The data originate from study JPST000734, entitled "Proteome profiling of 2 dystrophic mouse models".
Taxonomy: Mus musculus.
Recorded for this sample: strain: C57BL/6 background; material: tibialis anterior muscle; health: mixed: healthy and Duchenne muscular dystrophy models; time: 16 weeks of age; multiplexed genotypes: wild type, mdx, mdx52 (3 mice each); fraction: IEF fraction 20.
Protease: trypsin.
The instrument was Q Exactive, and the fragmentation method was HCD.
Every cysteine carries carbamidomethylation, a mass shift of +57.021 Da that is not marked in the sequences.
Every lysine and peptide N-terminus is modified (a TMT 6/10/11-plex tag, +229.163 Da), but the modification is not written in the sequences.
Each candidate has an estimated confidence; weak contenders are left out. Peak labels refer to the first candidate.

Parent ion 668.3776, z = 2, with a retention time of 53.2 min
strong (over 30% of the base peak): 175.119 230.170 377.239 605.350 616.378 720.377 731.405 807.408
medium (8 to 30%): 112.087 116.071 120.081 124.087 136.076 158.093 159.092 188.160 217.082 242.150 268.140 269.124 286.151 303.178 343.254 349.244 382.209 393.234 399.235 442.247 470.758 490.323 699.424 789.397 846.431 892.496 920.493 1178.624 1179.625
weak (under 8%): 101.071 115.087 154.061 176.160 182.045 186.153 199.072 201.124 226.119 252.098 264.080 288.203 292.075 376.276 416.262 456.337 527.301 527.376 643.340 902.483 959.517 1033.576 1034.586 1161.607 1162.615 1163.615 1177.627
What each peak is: 175.119 -> y(1); 303.178 -> y(2); 416.262 -> y(3); 616.378 -> y(5); 731.405 -> y(6); 846.431 -> y(7); 959.517 -> y(8); 377.239 -> b(1); 490.323 -> b(2); 605.350 -> b(3); 720.377 -> b(4); 807.408 -> b(5); 920.493 -> b(6); 1033.576 -> b(7); 158.093 -> y(1)-NH3; 286.151 -> y(2)-NH3; 399.235 -> y(3)-NH3; 789.397 -> b(5)-H2O; 902.483 -> b(6)-H2O; 349.244 -> a(1); 892.496 -> a(6); 201.124 -> internal SI; 242.150 -> internal LQ; 101.071 -> imm Q; 112.087 -> imm R-NH3; 120.081 -> imm F; 230.170 -> cleaved tag
Candidate: FLDDSILQR
Match probability: 99%
PTMs: only the fixed ones | Molecular formula: C57[13C]4H99N14[15N]O18 | Share of listed intensity explained: 65% | Backbone bonds with an ion: 8 of 8 | From protein: Sacsin (Sacs, Q9JLC8) | Protein positions: 1995-2003 | Residues the ladder does not order: none